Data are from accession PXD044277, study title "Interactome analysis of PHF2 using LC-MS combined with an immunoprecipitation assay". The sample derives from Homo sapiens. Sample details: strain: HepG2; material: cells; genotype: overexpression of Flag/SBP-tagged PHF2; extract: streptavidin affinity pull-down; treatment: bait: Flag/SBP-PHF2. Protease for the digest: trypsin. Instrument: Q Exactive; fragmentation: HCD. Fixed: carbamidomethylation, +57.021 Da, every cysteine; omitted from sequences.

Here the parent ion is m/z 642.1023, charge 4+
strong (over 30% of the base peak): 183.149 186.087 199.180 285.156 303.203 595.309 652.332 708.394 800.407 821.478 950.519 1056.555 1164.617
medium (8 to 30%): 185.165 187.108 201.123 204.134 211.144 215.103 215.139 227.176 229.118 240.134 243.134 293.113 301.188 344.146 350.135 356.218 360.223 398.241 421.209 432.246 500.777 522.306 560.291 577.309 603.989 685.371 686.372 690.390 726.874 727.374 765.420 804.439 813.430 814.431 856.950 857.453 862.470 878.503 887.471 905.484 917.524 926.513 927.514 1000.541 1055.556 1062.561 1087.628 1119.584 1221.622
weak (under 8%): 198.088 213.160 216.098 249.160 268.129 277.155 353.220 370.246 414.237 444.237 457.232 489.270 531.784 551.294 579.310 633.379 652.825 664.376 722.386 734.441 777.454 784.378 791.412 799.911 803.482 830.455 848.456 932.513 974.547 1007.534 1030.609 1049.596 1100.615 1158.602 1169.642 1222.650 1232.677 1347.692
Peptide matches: unknown
Precursor neutral mass: 2564.380 Da